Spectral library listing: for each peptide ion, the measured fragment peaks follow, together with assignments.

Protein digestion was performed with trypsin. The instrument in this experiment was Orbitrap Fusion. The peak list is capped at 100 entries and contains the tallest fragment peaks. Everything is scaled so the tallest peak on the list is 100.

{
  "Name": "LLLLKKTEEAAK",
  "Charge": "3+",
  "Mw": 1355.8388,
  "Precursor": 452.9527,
  "peakList": [[129.102, 77, "y1-H2O"], [130.086, 18, "y1-NH3"], [141.688, 4], [141.862, 5], [147.112, 15, "y1"], [155.217, 4], [161.971, 4], [162.346, 5], [165.403, 9], [182.204, 7], [193.619, 6], [196.934, 8], [199.180, 100, "a2"], [218.149, 14, "y2"], [227.176, 41, "b2"], [238.115, 8], [242.185, 12, "int. LK"], [243.990, 7], [249.709, 8], [291.221, 7, "b5(2+)"], [294.143, 6], [305.339, 8], [311.837, 7], [329.644, 8], [339.075, 8], [342.573, 8], [344.563, 8], [355.728, 8], [362.886, 9], [383.677, 9], [383.706, 8], [412.940, 9], [419.728, 8], [421.838, 8], [458.212, 8], [509.299, 30, "y9(2+)"], [514.134, 8], [520.657, 8], [547.272, 10, "y5"], [555.444, 8], [565.842, 33, "y10(2+)"], [566.342, 33, "y10(2+)+i"], [622.384, 23, "y11(2+)"], [630.311, 9, "y6-H2O"], [648.320, 41, "y6"], [738.441, 8], [758.401, 13, "y7-H2O"], [776.412, 38, "y7"], [786.014, 8], [800.451, 9], [812.899, 8], [904.504, 41, "y8"], [908.664, 11], [965.600, 8], [973.835, 8], [1017.593, 13, "y9"], [1144.174, 11], [1230.005, 9], [1256.705, 8], [1324.347, 8]]
}
How sure: near certain, 99%

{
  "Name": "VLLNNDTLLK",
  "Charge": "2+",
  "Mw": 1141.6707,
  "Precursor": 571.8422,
  "peakList": [[120.080, 3], [129.102, 8, "y1-H2O"], [130.086, 5, "y1-NH3"], [136.028, 2], [136.076, 3], [138.131, 2], [147.113, 13, "y1"], [167.092, 2], [185.165, 92, "a2"], [199.181, 12, "int. LL-CO"], [207.114, 2], [210.057, 3], [213.160, 59, "b2"], [215.140, 2, "int. TL"], [227.175, 5, "int. LL"], [228.134, 5, "int. LN"], [260.197, 8, "y2"], [295.090, 3], [330.164, 3, "int. DTL"], [331.126, 3, "int. NDT"], [338.304, 2], [344.119, 3, "int. NND"], [373.282, 6, "y3"], [400.322, 3], [410.404, 3], [427.158, 5], [428.995, 3], [445.169, 6, "int. NNDT"], [457.204, 7, "int. LNND"], [474.329, 13, "y4"], [491.657, 3], [523.215, 4], [524.201, 4], [540.242, 9], [541.225, 5], [557.291, 4], [558.251, 8], [585.703, 3], [589.358, 6, "y5"], [619.271, 3], [626.310, 4], [636.297, 5], [654.310, 7], [671.338, 9], [674.367, 3], [703.401, 19, "y6"], [749.376, 3], [758.426, 3], [767.385, 3], [783.389, 3], [784.422, 5], [800.415, 10, "y7-NH3"], [817.441, 67, "y7"], [828.407, 5], [865.931, 3], [913.498, 6, "y8-NH3"], [930.526, 100, "y8"], [1043.610, 14, "y9"]]
}
How sure: near certain, 99%

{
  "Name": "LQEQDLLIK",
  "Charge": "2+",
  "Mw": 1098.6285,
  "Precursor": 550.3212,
  "peakList": [[120.081, 30], [126.723, 4], [128.253, 4], [128.870, 4], [129.066, 9], [129.102, 50, "y1-H2O"], [130.086, 53, "y1-NH3"], [131.118, 100], [134.672, 4], [136.921, 4], [141.151, 4], [147.113, 90, "y1"], [149.044, 5], [160.967, 4], [167.055, 6], [171.950, 4], [173.542, 15], [175.118, 7], [197.128, 7], [197.741, 5], [199.180, 9, "int. LL-CO"], [201.122, 8, "int. DL-CO"], [208.097, 21], [212.103, 7], [212.140, 6], [221.084, 23], [225.043, 25], [225.089, 5], [225.123, 39, "b2-NH3"], [227.175, 8, "int. LL"], [229.118, 7, "int. DL"], [230.113, 9, "int. QE-CO"], [239.094, 61], [241.082, 21], [242.149, 53, "b2"], [244.092, 24, "int. QD"], [252.277, 5], [258.107, 19, "int. QE"], [260.196, 57, "y2"], [299.061, 19], [340.862, 6], [342.202, 20, "int. DLL"], [355.124, 66, "int. EQD-H2O"], [357.176, 26, "int. QDL"], [357.214, 10], [369.140, 7], [371.192, 10, "b3"], [373.134, 25, "int. EQD"], [373.281, 35, "y3"], [403.221, 5], [440.214, 20], [453.233, 9], [468.208, 39], [470.261, 9, "int. QDLL"], [482.258, 6], [483.182, 10], [484.166, 73], [484.774, 21, "y8-H2O(2+)"], [486.218, 24, "int. EQDL"], [486.364, 30, "y4"], [569.258, 12], [595.848, 6], [596.267, 25, "b5-H2O"], [597.249, 40, "b5-NH3"], [599.303, 32], [601.391, 38, "y5"], [614.279, 7, "b5"], [616.366, 7], [657.500, 6], [709.352, 25, "b6-H2O"], [710.336, 6, "b6-NH3"], [712.421, 31, "y6-NH3"], [718.371, 7], [729.450, 25, "y6"], [778.545, 7], [840.484, 20, "y7-H2O"], [858.494, 61, "y7"], [867.057, 7], [951.561, 6], [969.526, 31, "y8-NH3"]]
}
How sure: near certain, 99%